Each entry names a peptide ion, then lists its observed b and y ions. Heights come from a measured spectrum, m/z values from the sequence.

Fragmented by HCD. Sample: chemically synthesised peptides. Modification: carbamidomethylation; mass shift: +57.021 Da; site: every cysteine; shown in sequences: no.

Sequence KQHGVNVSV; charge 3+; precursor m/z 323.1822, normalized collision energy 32
118.086, 100% <y1> / 197.614, 3% <b3²⁺> / 205.118, 28% <y2> / 226.124, 11% <b4²⁺> / 257.161, 6% <b2> / 275.658, 28% <b5²⁺> / 332.680, 80% <b6²⁺> / 382.214, 11% <b7²⁺> / 394.220, 20% <b3> / 451.241, 18% <b4>
550.310, 38% <b5> / 664.353, 66% <b6> / 763.421, 3% <b7>

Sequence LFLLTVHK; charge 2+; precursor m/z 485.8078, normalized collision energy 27
147.113, 5% <y1> / 261.160, 62% <b2> / 284.172, 16% <y2> / 355.732, 11% <y6²⁺> / 374.244, 14% <b3> / 383.240, 5% <y3> / 429.266, 16% <y7²⁺> / 484.288, 22% <y4> / 487.328, 1% <b4> / 597.372, 41% <y5>
710.456, 100% <y6> / 824.503, 2% <b7> / 857.524, 21% <y7>

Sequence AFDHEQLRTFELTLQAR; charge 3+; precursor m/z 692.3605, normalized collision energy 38
175.119, 48% <y1> / 219.113, 14% <b2> / 246.156, 9% <y2> / 334.140, 3% <b3> / 374.215, 12% <y3> / 471.199, 6% <b4> / 487.299, 18% <y4> / 499.246, 3% <b8²⁺> / 588.346, 32% <y5> / 600.241, 5% <b5>
617.849, 12% <y10²⁺> / 674.391, 16% <y11²⁺> / 687.826, 12% <b11²⁺> / 701.430, 29% <y6> / 728.300, 7% <b6> / 738.420, 54% <y12²⁺> / 744.367, 7% <b12²⁺> / 794.891, 5% <b13²⁺> / 802.941, 100% <y13²⁺> / 830.473, 22% <y7>
871.471, 64% <y14²⁺> / 928.984, 38% <y15²⁺> / 977.541, 18% <y8> / 1002.518, 4% <y16²⁺> / 1078.589, 25% <y9>

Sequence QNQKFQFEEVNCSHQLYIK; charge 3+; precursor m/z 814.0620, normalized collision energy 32
147.113, 97% <y1> / 243.109, 35% <b2> / 260.197, 75% <y2> / 371.167, 28% <b3> / 401.235, 18% <y6²⁺> / 423.260, 54% <y3> / 444.751, 6% <y7²⁺> / 499.262, 5% <b4> / 524.766, 22% <y8²⁺> / 525.754, 6% <b8²⁺>
536.344, 35% <y4> / 581.787, 45% <y9²⁺> / 590.275, 5% <b9²⁺> / 631.322, 21% <y10²⁺> / 664.403, 35% <y5> / 695.843, 15% <y11²⁺> / 760.364, 13% <y12²⁺> / 774.389, 19% <b6> / 801.462, 40% <y6> / 833.898, 24% <y13²⁺>
888.494, 40% <y7> / 897.928, 15% <y14²⁺> / 952.921, 6% <b15²⁺> / 971.462, 36% <y15²⁺> / 1035.509, 14% <y16²⁺> / 1048.524, 42% <y8> / 1162.567, 100% <y9> / 1261.636, 33% <y10> / 1390.678, 16% <y11>

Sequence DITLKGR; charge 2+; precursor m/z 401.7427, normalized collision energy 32
175.119, 8% <y1> / 229.118, 16% <b2> / 232.140, 11% <y2> / 237.163, 4% <y4²⁺> / 287.687, 24% <y5²⁺> / 330.166, 6% <b3> / 344.229, 5% <y6²⁺> / 360.235, 37% <y3> / 473.319, 33% <y4> / 574.367, 100% <y5>

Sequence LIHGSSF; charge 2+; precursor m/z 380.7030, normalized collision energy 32
166.086, 100% <y1> / 253.118, 11% <y2> / 364.234, 28% <b3> / 421.256, 13% <b4> / 508.288, 10% <b5> / 534.231, 8% <y5> / 595.320, 6% <b6>

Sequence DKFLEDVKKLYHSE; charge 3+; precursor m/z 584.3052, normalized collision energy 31
148.060, 17% <y1> / 235.092, 22% <y2> / 244.129, 21% <b2> / 372.151, 11% <y3> / 388.701, 6% <y6²⁺> / 391.198, 15% <b3> / 452.748, 8% <y7²⁺> / 502.282, 47% <y8²⁺> / 504.282, 6% <b4> / 535.215, 5% <y4>
552.308, 4% <b9²⁺> / 559.796, 9% <y9²⁺> / 624.317, 17% <y10²⁺> / 633.324, 7% <b5> / 648.299, 13% <y5> / 680.859, 51% <y11²⁺> / 690.382, 5% <b11²⁺> / 748.351, 18% <b6> / 754.393, 100% <y12²⁺> / 758.912, 12% <b12²⁺>
776.394, 24% <y6> / 802.428, 3% <b13²⁺> / 818.441, 3% <y13²⁺> / 847.420, 4% <b7> / 904.489, 7% <y7> / 1003.557, 2% <y8> / 1118.584, 2% <y9> / 1247.627, 3% <y10>

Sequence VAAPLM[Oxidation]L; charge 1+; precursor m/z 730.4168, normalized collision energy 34
132.102, 14% <y1> / 171.113, 15% <b2> / 242.150, 14% <b3> / 279.137, 78% <y2> / 339.203, 6% <b4> / 392.221, 13% <y3> / 452.287, 5% <b5> / 489.274, 100% <y4> / 560.311, 19% <y5>

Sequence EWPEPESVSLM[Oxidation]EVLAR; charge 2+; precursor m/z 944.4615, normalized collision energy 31
175.119, 5% <y1> / 246.156, 6% <y2> / 316.129, 14% <b2> / 359.240, 8% <y3> / 458.309, 5% <y4> / 542.225, 2% <b4> / 587.351, 5% <y5> / 673.853, 100% <y12²⁺> / 734.387, 9% <y6> / 786.901, 28% <y14²⁺>
847.471, 7% <y7> / 879.940, 4% <y15²⁺> / 934.503, 44% <y8> / 1033.571, 13% <y9> / 1120.603, 26% <y10> / 1249.646, 6% <y11> / 1346.698, 68% <y12> / 1475.741, 6% <y13> / 1572.794, 11% <y14>

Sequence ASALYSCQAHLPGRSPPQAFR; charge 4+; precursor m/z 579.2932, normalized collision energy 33
159.076, 24% <b2> / 175.119, 9% <y1> / 230.114, 13% <b3> / 322.187, 3% <y2> / 343.198, 5% <b4> / 358.198, 4% <y6²⁺> / 454.918, 2% <y12³⁺> / 508.275, 4% <y9²⁺> / 521.283, 3% <y4> / 556.802, 100% <y10²⁺>
574.627, 29% <y15³⁺> / 598.630, 3% <b17³⁺> / 603.637, 71% <y16³⁺> / 613.344, 42% <y11²⁺> / 618.336, 5% <y5> / 657.992, 87% <y17³⁺> / 681.873, 59% <y12²⁺> / 695.686, 16% <y18³⁺> / 715.389, 10% <y6> / 717.392, 49% <y13²⁺>
748.376, 2% <y20³⁺> / 781.421, 45% <y14²⁺> / 802.421, 7% <y7> / 861.436, 36% <y15²⁺> / 897.441, 3% <b17²⁺> / 904.952, 78% <y16²⁺> / 986.484, 27% <y17²⁺> / 1043.026, 2% <y18²⁺> / 1112.596, 1% <y10>

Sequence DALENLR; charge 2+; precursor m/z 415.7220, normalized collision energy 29
175.119, 8% <y1> / 187.071, 29% <b2> / 288.203, 5% <y2> / 300.155, 3% <b3> / 322.690, 10% <y5²⁺> / 402.246, 36% <y3> / 531.289, 100% <y4> / 644.373, 78% <y5> / 715.410, 2% <y6>

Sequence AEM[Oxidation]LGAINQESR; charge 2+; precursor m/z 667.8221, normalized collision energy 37
175.119, 9% <y1> / 201.087, 23% <b2> / 262.151, 21% <y2> / 348.122, 28% <b3> / 391.194, 6% <y3> / 518.228, 2% <b5> / 519.252, 8% <y4> / 589.265, 1% <b6> / 633.295, 33% <y5> / 746.379, 31% <y6>
817.416, 26% <y7> / 874.438, 100% <y8> / 987.522, 38% <y9> / 1134.557, 1% <y10>

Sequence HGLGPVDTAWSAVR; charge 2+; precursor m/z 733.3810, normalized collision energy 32
175.119, 18% <y1> / 195.088, 100% <b2> / 274.187, 2% <y2> / 308.172, 40% <b3> / 345.224, 3% <y3> / 365.193, 28% <b4> / 432.257, 8% <y4> / 551.288, 8% <y10²⁺> / 561.314, 7% <b6> / 579.799, 7% <y11²⁺>
618.336, 8% <y5> / 636.341, 2% <y12²⁺> / 664.852, 3% <y13²⁺> / 676.341, 9% <b7> / 689.373, 11% <y6> / 777.389, 2% <b8> / 790.421, 43% <y7> / 848.426, 4% <b9> / 905.448, 25% <y8> / 1004.516, 6% <y9>
1034.505, 2% <b10> / 1101.569, 40% <y10> / 1121.537, 1% <b11> / 1158.590, 89% <y11> / 1192.575, 3% <b12> / 1271.674, 49% <y12> / 1291.643, 2% <b13> / 1328.696, 53% <y13>

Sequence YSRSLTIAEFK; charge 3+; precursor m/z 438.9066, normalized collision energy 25
147.113, 7% <y1> / 247.634, 5% <y4²⁺> / 251.103, 1% <b2> / 294.181, 39% <y2> / 304.176, 11% <y5²⁺> / 354.687, 10% <b6²⁺> / 407.204, 3% <b3> / 411.229, 2% <b7²⁺> / 423.224, 12% <y3> / 494.261, 100% <y4>
532.809, 7% <y9²⁺> / 576.325, 56% <y10²⁺> / 607.345, 66% <y5> / 708.367, 72% <b6> / 821.452, 8% <b7> / 892.489, 2% <b8>